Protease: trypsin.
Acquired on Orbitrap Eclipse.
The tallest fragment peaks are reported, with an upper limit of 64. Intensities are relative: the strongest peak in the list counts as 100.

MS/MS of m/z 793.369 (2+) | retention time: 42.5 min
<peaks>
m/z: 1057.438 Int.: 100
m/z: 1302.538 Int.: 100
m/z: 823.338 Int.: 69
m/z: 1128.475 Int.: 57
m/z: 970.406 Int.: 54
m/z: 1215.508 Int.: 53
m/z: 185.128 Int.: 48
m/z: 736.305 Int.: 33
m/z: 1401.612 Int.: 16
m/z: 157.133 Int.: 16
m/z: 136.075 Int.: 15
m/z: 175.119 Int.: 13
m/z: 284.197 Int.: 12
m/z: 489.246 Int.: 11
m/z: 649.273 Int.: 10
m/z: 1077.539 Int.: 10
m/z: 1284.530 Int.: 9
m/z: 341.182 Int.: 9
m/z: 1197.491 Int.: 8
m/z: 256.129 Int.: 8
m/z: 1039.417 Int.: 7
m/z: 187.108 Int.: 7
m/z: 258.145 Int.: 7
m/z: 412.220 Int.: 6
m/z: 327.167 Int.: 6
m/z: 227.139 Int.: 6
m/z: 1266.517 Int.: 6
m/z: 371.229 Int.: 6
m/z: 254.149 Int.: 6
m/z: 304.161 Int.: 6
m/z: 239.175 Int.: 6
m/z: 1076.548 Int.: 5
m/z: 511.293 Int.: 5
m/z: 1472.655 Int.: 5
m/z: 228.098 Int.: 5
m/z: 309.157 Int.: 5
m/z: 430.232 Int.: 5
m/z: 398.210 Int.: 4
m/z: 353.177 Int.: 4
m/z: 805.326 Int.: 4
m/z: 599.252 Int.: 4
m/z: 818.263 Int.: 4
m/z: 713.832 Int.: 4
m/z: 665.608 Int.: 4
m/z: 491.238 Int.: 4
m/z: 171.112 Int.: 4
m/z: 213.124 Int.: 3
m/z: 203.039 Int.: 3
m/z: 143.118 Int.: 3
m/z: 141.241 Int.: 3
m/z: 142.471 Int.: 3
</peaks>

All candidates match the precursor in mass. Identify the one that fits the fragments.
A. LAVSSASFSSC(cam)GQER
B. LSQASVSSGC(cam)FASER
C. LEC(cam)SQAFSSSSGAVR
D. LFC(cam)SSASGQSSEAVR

A
Matched fragment ions of the b and y series: 16 for A, 3 for B, 2 for C and 2 for D.

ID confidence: 0.99
Peak labels: AV-CO internal 143.118; a2 157.133; AV internal 171.112; y1 175.119; b2 185.128; VS internal 187.108; AVS internal 258.145; b3 284.197; y2 304.161; b4 371.229; y4 489.246; b6-H2O 511.293; y11-H2O++ 599.252; y5 649.273; y6 736.305; y7-H2O 805.326; y7 823.338; y8 970.406; y9-H2O 1039.417; y9 1057.438; y10 1128.475; y11-H2O 1197.491; y11 1215.508; y12-H2O 1284.530; y12 1302.538; y13 1401.612; y14 1472.655